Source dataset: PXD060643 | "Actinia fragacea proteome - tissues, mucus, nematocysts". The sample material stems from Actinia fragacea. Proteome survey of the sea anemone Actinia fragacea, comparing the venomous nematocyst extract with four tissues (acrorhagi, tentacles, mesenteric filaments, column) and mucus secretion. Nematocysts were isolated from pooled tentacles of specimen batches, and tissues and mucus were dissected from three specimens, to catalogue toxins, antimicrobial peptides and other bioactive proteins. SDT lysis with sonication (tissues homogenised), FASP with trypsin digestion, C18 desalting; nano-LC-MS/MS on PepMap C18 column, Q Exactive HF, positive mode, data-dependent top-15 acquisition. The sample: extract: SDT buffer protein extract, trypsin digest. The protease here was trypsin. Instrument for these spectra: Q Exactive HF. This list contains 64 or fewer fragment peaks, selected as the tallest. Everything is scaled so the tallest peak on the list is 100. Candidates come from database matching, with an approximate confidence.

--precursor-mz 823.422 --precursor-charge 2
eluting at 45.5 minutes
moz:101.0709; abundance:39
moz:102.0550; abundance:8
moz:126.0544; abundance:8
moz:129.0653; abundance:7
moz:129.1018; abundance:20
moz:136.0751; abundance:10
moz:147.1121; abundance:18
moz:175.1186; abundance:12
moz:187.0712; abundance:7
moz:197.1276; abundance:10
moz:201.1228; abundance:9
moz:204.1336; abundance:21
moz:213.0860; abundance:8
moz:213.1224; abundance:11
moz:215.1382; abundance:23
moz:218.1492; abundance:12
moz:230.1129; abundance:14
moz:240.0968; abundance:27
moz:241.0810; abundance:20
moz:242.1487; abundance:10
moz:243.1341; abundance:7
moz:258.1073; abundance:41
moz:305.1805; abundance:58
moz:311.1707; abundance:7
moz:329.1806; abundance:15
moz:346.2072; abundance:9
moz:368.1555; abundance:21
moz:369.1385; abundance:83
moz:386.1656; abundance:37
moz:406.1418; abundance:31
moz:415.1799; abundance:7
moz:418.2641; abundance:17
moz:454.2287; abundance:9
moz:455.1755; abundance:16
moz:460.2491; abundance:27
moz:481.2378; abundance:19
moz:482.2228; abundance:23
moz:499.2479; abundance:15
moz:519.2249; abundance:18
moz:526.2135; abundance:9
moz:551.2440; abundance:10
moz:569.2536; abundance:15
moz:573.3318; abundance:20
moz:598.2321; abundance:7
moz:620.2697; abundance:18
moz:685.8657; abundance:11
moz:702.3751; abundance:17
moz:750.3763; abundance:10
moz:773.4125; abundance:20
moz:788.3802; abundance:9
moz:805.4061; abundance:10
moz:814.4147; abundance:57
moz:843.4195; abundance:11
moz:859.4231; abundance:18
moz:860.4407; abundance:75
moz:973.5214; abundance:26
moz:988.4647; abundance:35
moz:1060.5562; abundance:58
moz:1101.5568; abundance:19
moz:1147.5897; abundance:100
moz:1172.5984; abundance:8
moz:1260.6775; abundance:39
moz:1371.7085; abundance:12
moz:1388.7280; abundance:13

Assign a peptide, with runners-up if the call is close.
QEQLSSLSAELNQAK
Estimated confidence: 0.99
Not ruled out: none in contention

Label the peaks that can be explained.
101.0709,a(1)
102.0550,Imm-E
129.1018,y(1)-18
147.1121,y(1)
201.1228,y(2)-17
215.1382,int. EL-28
218.1492,y(2)
230.1129,a(2)
240.0968,b(2)-18
241.0810,b(2)-17
242.1487,int. QL
243.1341,int. EL
258.1073,b(2)
329.1806,y(3)-17
346.2072,y(3)
368.1555,b(3)-18
369.1385,b(3)-17
386.1656,b(3)
460.2491,y(4)
481.2378,b(4)-18
482.2228,b(4)-17
499.2479,b(4)
569.2536,b(5)-17
573.3318,y(5)
685.8657,y(13)-18^2
702.3751,y(6)
773.4125,y(7)
814.4147,precursor-18^2
843.4195,y(8)-17
860.4407,y(8)
973.5214,y(9)
1060.5562,y(10)
1147.5897,y(11)
1260.6775,y(12)
1371.7085,y(13)-17
1388.7280,y(13)

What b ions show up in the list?
b2, b3 and b4.

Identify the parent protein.
Radixin-like (LOC116303169, A0A6P8INA7, Actinia tenebrosa), residues 503 to 517; number of other genes with the same peptide: 1.

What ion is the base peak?
The signal at m/z 1147.5897 corresponds to y(11), namely the last 11 residues (SSLSAELNQAK), charge 1+.

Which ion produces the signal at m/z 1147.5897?
Assignment for m/z 1147.5897: y(11), i.e. the last 11 residues (SSLSAELNQAK), charge 1+.